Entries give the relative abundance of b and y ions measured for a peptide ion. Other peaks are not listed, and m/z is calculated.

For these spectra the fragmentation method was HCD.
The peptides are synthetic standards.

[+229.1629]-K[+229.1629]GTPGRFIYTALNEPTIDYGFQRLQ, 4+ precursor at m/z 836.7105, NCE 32
147.076;60 "y1+"
260.160;30 "y2+"
294.218;20 "b1++"
373.252;50 "b3++"
416.262;80 "y3+"
456.240;40 "y7++"
527.317;30 "b10+++"
544.320;110 "y4+"
550.996;210 "b11+++"
587.428;20 "b1+"
588.691;260 "b12+++"
626.705;620 "b13+++"
658.416;40 "b8++"
669.346;250 "y11++"
669.719;1000 "b14+++"
691.389;130 "y5+"
702.070;70 "b15+++"
735.753;110 "b16+++"
745.497;10 "b3+"
748.410;480 "y6+"
790.472;90 "b10++"
811.790;160 "b18+++"
825.990;330 "b11++"
882.532;310 "b12++"
911.473;370 "y7+"
939.554;380 "b13++"
1004.075;810 "b14++"
1026.500;460 "y8+"
1028.894;20 "b23+++"
1103.125;100 "b16++"
1139.584;140 "y9+"
1217.181;70 "b18++"
1240.632;110 "y10+"
1251.642;10 "y21++"
1337.685;240 "y11+"
1466.727;10 "y12+"

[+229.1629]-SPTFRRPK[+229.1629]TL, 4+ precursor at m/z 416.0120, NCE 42
132.102;50 "y1+"
233.150;40 "y2+"
317.202;1000 "b1+"
325.529;20 "b6+++"
409.740;50 "b5++"
414.255;20 "b2+"
422.284;40 "y5++"
448.949;50 "y9+++"
487.790;20 "b6++"
515.303;120 "b3+"
536.317;80 "b7++"
590.407;20 "y3+"
662.371;20 "b4+"
672.919;10 "y9++"
687.460;80 "y4+"
974.573;10 "b6+"

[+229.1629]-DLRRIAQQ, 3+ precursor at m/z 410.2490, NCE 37
147.076;130 "y1+"
307.695;20 "b3++"
345.197;1000 "b1+"
385.745;40 "b4++"
386.233;30 "y6++"
442.287;10 "b5++"
442.775;560 "y7++"
458.281;20 "b2+"
477.806;130 "b6++"
541.835;40 "b7++"
615.357;30 "y5+"

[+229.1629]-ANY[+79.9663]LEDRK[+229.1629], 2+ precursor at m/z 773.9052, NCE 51
301.207;790 "b1+"
376.276;790 "y1+"
415.250;1000 "b2+"
532.377;430 "y2+"
647.404;120 "y3+"
658.280;280 "b3+"
771.364;60 "b4+"
1015.434;50 "b6+"

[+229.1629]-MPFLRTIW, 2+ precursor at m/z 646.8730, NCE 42
205.097;180 "y1+"
318.181;40 "y2+"
361.211;1000 "b1+"
437.762;380 "b5++"
458.263;110 "b2+"
466.771;40 "y7++"
488.286;100 "b6++"
544.828;40 "b7++"
575.330;70 "y4+"
605.332;710 "b3+"
688.414;80 "y5+"
718.416;250 "b4+"
835.482;80 "y6+"
932.535;770 "y7+"

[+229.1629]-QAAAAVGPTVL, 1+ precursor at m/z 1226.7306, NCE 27
358.229;60 "b1+"
429.266;90 "b2+"
486.292;30 "y5+"
500.303;150 "b3+"
571.340;250 "b4+"
585.361;30 "y6+"
642.377;550 "b5+"
656.398;20 "y7+"
741.446;1000 "b6+"
798.467;430 "b7+"
869.509;10 "y10+"
996.568;80 "b9+"
1095.636;220 "b10+"

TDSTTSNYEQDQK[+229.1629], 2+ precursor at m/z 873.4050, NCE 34
217.082;460 "b2+"
304.114;240 "b3+"
376.276;730 "y1+"
504.334;1000 "y2+"
619.361;720 "y3+"
747.420;770 "y4+"
876.462;820 "y5+"
1039.526;450 "y6+"
1153.569;170 "y7+"
1240.601;180 "y8+"

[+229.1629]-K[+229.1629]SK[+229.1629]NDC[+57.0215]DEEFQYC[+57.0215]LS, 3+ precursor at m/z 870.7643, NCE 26
106.050;13 "y1+"
219.134;141 "y2+"
379.165;180 "y3+"
516.363;13 "b3++"
542.228;64 "y4+"
573.384;13 "b4++"
587.428;26 "b1+"
630.898;282 "b5++"
670.286;26 "y5+"
710.913;13 "b6++"
832.948;128 "b8++"
897.469;385 "b9++"
971.003;410 "b10++"
1035.032;1000 "b11++"
1116.564;475 "b12++"
1196.579;180 "b13++"

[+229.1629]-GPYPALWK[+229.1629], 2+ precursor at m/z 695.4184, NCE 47
287.192;1000 "b1+"
376.276;810 "y1+"
384.244;210 "b2+"
547.308;900 "b3+"
562.355;740 "y2+"
644.361;110 "b4+"
675.439;290 "y3+"
715.398;570 "b5+"
746.476;140 "y4+"
828.482;150 "b6+"
843.529;390 "y5+"
1006.592;30 "y6+"
1103.645;30 "y7+"

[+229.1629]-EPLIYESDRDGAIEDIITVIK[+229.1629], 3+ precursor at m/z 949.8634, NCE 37
359.213;1000 "b1+"
376.276;640 "y1+"
456.266;40 "b2+"
489.360;390 "y2+"
569.350;160 "b3+"
588.428;160 "y3+"
666.854;30 "b9++"
682.434;160 "b4+"
689.476;300 "y4+"
724.367;120 "b10++"
752.878;20 "b11++"
788.396;90 "b12++"
802.560;130 "y5+"
836.496;150 "y13++"
844.938;30 "b13++"
845.497;60 "b5+"
909.460;20 "b14++"
915.644;190 "y6+"
937.525;60 "y15++"
966.973;280 "b15++"
974.540;80 "b6+"
1023.515;40 "b16++"
1030.671;50 "y7+"
1080.057;30 "b17++"
1083.578;40 "y17++"
1130.581;30 "b18++"
1159.714;20 "y8+"
1176.599;40 "b8+"
1236.657;30 "b20++"
1245.189;90 "y20++"
1400.856;30 "y11+"